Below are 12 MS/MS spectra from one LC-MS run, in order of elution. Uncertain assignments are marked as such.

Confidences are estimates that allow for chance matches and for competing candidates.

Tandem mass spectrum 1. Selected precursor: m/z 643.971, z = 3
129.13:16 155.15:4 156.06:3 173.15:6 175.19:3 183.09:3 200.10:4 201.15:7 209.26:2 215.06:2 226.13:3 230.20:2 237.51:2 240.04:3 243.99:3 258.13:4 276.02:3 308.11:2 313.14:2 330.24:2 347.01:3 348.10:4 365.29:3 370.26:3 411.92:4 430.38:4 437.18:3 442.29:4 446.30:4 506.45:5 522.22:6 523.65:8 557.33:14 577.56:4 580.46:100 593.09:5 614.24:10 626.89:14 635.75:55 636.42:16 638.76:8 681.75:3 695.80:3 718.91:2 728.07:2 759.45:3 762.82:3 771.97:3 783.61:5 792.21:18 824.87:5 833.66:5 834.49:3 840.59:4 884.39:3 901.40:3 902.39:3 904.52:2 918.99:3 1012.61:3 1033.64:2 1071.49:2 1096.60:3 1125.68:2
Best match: EAM[Oxidation]TSRPEGKDEHGIEK (80%)
Measured neutral mass: 1928.891 Da
Peaks accounted for: 276.02 y2 +EK, 446.30 y4 +GI, 1012.61 y9, 792.21 y14^2, 201.15 b2 +EA, 348.10 b3 +M[Oxidation], 129.13 y1-H2O, 258.13 y2-H2O, 183.09 b2-H2O, 173.15 a2

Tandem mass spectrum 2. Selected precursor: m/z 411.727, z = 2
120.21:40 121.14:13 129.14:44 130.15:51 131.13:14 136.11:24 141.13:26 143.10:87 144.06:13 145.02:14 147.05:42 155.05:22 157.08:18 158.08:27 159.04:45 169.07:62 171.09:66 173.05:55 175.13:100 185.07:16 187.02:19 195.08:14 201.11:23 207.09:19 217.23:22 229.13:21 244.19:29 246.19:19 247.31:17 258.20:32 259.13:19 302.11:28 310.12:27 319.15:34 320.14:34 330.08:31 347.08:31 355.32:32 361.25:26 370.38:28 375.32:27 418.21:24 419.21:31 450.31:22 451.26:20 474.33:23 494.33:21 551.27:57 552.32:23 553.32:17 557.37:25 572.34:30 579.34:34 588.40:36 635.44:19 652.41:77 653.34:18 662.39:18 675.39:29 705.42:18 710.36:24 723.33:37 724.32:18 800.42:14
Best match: no confident match
Measured neutral mass: 821.439 Da

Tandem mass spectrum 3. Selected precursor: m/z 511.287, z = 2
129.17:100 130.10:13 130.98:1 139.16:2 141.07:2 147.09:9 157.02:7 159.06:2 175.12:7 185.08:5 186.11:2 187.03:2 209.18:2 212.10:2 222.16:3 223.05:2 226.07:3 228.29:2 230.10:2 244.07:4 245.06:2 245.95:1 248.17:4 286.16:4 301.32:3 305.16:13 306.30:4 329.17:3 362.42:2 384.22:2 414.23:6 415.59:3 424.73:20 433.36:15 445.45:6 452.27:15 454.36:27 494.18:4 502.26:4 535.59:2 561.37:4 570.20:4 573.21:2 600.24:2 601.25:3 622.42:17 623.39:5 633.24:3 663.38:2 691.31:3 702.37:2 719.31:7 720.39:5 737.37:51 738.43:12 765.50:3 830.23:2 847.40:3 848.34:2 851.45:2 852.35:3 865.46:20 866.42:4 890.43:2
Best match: RYLEEAIK (65%)
Measured neutral mass: 1020.559 Da
Peaks accounted for: 147.09 y1 +K, 702.37 y6, 865.46 y7 +Y, 691.31 b5, 129.17 a1, 433.36 b3 or y7^2, 866.42 y7 isotope

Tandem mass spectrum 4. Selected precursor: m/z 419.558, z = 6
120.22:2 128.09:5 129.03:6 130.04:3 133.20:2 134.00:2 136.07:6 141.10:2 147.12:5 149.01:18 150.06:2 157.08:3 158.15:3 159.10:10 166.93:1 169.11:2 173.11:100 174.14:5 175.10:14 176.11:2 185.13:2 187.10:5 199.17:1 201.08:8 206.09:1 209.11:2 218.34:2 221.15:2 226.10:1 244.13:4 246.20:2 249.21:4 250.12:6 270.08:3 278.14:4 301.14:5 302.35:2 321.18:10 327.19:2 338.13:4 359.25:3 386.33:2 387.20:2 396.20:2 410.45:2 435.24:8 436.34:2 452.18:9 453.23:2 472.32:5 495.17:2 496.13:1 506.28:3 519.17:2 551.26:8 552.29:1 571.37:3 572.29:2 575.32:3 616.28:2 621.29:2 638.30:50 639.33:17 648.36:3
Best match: no confident match
Measured neutral mass: 2511.304 Da

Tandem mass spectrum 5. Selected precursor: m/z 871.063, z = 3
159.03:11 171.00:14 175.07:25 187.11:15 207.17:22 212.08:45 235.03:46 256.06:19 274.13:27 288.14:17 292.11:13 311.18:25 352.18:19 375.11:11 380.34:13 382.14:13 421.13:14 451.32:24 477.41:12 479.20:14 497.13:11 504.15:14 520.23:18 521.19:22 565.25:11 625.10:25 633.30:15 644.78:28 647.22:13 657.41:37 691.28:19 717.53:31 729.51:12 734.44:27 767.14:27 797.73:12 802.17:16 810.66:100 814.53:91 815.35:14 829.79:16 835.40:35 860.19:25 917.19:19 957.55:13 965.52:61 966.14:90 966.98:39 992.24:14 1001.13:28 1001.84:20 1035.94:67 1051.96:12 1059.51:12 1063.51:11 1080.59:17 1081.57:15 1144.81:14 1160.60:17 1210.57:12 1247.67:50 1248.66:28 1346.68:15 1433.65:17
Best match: no peptide assigned
Measured neutral mass: 2610.167 Da

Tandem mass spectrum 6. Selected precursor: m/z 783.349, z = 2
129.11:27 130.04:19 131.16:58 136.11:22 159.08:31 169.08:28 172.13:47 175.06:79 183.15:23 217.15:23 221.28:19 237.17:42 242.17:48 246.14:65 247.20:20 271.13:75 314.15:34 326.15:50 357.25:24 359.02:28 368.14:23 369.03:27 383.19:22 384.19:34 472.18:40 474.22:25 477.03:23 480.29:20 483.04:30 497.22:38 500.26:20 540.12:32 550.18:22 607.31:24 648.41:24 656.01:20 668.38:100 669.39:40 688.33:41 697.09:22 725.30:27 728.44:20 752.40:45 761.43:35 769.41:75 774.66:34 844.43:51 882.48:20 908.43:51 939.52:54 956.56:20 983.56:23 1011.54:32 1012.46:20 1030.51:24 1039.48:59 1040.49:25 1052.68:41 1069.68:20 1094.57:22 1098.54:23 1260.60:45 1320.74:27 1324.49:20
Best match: IQDDWGVSDEVM[Oxidation]R (99%)
Mods: oxidation on M12; Calculated monoisotopic mass: 1564.6828 Da; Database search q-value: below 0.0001; Source protein: Aspartyl/glutamyl-tRNA(Asn/Gln) amidotransferase subunit B (gatB, A0QUX1); Measured neutral mass: 1564.683 Da
Peaks accounted for: 175.06 y1 +R, 550.18 y4 +EVM[Oxidation], 752.40 y6 +SD, 908.43 y8 +GV, 1094.57 y9 +W, 1324.49 y11 +DD, 242.17 b2 +IQ, 357.25 b3 +D, 472.18 b4 +D, 774.66 p-H2O^2, 159.08 immonium W

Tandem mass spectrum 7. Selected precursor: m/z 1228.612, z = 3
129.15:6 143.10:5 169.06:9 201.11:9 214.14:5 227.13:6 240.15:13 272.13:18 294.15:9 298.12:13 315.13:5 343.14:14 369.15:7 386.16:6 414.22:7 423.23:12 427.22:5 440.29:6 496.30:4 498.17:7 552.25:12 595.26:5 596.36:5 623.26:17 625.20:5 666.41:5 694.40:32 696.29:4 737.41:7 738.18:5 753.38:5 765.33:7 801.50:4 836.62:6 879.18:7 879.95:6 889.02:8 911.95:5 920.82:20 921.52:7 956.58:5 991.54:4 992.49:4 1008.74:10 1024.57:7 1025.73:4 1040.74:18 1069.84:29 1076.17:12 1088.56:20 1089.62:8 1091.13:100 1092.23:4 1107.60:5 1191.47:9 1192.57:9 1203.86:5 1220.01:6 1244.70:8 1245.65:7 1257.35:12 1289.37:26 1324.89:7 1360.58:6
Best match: AEAAAPPVEEAAPEAEAPAAPAAGGAEAKPVTGLGM[Oxidation]AGAAK (90%)
Mods: oxidation on M36; Calculated monoisotopic mass: 3682.8149 Da; Measured neutral mass: 3682.814 Da
Peaks accounted for: 991.54 y11, 496.30 y11^2, 1088.56 y12 +P, 801.50 y18^2, 920.82 y21^2 +PAA, 956.58 y22^2 +A, 1040.74 y24^2 +PA, 694.40 y24^3, 1076.17 y25^2 +A, 1289.37 y29^2, 1324.89 y30^2 +A, 1091.13 y36^3, 201.11 b2 +AE, 272.13 b3 +A, 343.14 b4 +A, 414.22 b5 +A, 1107.60 b12, 129.15 y1-H2O, 315.13 a4, 386.16 a5, 1089.62 y12 isotope

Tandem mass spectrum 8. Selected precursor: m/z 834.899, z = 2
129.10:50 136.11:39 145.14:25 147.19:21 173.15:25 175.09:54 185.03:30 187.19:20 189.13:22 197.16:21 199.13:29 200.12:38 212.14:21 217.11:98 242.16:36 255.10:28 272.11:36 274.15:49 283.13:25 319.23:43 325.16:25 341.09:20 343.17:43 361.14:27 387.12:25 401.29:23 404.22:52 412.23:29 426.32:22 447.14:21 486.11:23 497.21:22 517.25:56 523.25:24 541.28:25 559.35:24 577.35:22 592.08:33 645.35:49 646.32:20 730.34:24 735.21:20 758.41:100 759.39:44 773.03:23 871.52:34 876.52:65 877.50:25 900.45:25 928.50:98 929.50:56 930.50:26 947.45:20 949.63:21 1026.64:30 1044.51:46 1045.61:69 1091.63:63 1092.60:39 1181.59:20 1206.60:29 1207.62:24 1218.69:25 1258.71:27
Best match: TDGGDDVLVC[Carbamidomethyl]SYVLR (30%); alternatively TPSSFGGSGRSSRDNR selected as M+1 (20%)
Different peptides fit this precursor.
Measured neutral mass: 1667.783 Da
Peaks accounted for, assuming the first: 175.09 y1 +R, 387.12 y3 +VL, 217.11 b2 +TD, 274.15 b3 +G, 1206.60 y10-NH3, 199.13 b2-H2O, 189.13 a2, 136.11 immonium Y, 1207.62 y10-NH3 isotope

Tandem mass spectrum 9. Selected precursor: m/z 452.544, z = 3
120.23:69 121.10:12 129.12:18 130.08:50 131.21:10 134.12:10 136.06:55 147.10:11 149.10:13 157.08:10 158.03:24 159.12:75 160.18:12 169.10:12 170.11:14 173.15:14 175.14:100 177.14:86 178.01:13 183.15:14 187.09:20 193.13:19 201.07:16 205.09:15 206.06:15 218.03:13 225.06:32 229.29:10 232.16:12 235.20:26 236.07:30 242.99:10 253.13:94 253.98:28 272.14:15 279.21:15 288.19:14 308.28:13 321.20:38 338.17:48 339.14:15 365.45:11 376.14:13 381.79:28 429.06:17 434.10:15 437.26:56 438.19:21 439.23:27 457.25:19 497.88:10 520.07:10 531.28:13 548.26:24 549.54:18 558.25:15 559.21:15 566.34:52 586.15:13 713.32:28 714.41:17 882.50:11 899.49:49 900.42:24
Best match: GFDHWFEVYR (99%)
Mods: none; Calculated monoisotopic mass: 1354.6095 Da; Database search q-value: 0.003; Measured neutral mass: 1354.610 Da
Peaks accounted for: 175.14 y1 +R, 338.17 y2 +Y, 437.26 y3 +V, 566.34 y4 +E, 713.32 y5 +F, 899.49 y6 +W, 205.09 b2 +GF, 457.25 b4 +DH, 229.29 b4^2, 157.08 y1-H2O, 321.20 y2-NH3, 548.26 y4-H2O, 187.09 b2-H2O, 439.23 b4-H2O, 177.14 a2, 120.23 immonium F, 136.06 immonium Y, 159.12 immonium W, 438.19 y3 isotope, 900.42 y6 isotope

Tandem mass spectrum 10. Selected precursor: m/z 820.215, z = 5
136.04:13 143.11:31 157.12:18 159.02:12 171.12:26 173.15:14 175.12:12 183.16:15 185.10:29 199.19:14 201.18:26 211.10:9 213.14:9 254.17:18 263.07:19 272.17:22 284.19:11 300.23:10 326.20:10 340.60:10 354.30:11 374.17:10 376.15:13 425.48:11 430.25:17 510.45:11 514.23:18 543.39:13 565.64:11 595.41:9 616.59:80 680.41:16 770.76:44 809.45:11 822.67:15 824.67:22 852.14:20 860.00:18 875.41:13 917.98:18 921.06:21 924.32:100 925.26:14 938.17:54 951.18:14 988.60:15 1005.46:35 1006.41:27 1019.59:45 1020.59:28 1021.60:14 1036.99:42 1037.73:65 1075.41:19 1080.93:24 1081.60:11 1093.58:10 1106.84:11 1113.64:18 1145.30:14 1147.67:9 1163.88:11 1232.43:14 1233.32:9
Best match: LASLM[Oxidation]DIDPIYVWTHDSIGLGEDGPTHQPIEHLAALR (90%)
Mods: oxidation on M5; Calculated monoisotopic mass: 4096.0364 Da; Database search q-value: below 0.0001; Source protein: Transketolase (tkt, A0QWY0); Measured neutral mass: 4096.039 Da
Peaks accounted for: 175.12 y1 +R, 430.25 y4 +AAL, 543.39 y5 +L, 680.41 y6 +H, 809.45 y7 +E, 1019.59 y9 +PI, 510.45 y9^2, 1147.67 y10 +Q, 770.76 y14^2, 921.06 y17^2 +GED, 1163.88 y22^2, 185.10 b2 +LA, 272.17 b3 +S, 875.41 b8, 254.17 b3-H2O, 514.23 b5-H2O, 157.12 a2 or y1-H2O, 1232.43 y23^2 or y33-H2O^3, 136.04 immonium Y, 159.02 immonium W, 1020.59 y9 isotope

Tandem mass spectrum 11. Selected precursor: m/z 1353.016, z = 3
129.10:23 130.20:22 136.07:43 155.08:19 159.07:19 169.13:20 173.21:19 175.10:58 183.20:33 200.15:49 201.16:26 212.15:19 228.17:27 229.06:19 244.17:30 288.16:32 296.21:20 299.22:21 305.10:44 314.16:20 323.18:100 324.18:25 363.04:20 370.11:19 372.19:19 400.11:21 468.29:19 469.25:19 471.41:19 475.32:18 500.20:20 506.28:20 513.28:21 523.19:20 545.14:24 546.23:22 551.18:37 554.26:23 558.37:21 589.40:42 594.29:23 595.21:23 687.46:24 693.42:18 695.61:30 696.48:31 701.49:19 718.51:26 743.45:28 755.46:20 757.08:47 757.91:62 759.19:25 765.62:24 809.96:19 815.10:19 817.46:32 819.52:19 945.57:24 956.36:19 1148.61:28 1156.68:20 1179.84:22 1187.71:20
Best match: NAHPMPVLSSAVNALSAYYQDSLDPLDNKQVELSTIR (90%)
Mods: none; Calculated monoisotopic mass: 4056.0262 Da; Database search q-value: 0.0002; Source protein: Citrate synthase (gltA, A0R417); Measured neutral mass: 4056.026 Da
Peaks accounted for: 175.10 y1 +R, 288.16 y2 +I, 589.40 y5 +LST, 718.51 y6 +E, 817.46 y7 +V, 945.57 y8 +Q, 1187.71 y10 +NK, 757.08 y13^2 +PLD, 323.18 b3 +NAH, 551.18 b5 +PM, 695.61 b14^2, 372.19 y3-NH3, 305.10 b3-H2O, 136.07 immonium Y

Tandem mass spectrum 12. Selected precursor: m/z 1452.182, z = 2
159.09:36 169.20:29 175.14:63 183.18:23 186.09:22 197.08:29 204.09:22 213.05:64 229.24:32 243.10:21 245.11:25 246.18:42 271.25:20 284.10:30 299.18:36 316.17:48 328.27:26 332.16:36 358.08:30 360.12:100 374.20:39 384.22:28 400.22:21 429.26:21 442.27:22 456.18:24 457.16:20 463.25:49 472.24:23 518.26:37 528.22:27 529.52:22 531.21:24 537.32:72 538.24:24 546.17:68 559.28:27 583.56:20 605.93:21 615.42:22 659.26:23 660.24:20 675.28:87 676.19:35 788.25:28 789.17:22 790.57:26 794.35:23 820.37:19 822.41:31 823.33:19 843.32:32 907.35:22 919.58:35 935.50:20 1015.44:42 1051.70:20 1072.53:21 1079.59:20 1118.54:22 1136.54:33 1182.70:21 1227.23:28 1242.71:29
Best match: LMPDFWEFPTVSM[Oxidation]GLGPM[Oxidation]NAIYQAR (85%)
Mods: oxidation on M13 and oxidation on M18; Calculated monoisotopic mass: 2902.3492 Da; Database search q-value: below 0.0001; Source protein: Pyruvate dehydrogenase E1 component (aceE, A0R0B0); Measured neutral mass: 2902.349 Da
Peaks accounted for: 175.14 y1 +R, 246.18 y2 +A, 374.20 y3 +Q, 537.32 y4 +Y, 1079.59 y9, 1136.54 y10 +G, 820.37 y15^2, 245.11 b2 +LM, 1118.54 y10-H2O, 429.26 a4, 919.58 y17^2 or b7, 159.09 immonium W, 538.24 y4 isotope

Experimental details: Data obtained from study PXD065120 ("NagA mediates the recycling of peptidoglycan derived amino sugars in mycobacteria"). The sample analysed here came from Mycolicibacterium smegmatis. Whole-cell proteomics of Mycobacterium smegmatis wild type and a nagA deletion mutant grown in 7H9 medium to mid-exponential phase. The study asks how loss of the GlcNAc-6-P deacetylase NagA changes cell wall related protein abundance. Sample details: material: whole cells; medium: Middlebrook 7H9; time: mid-exponential phase (OD600 0.8); genotype: nagA deletion mutant. Digestion protease: trypsin. What were the spectra measured on? Orbitrap Fusion. Fragments were measured at unit resolution, so match them within 0.5 m/z.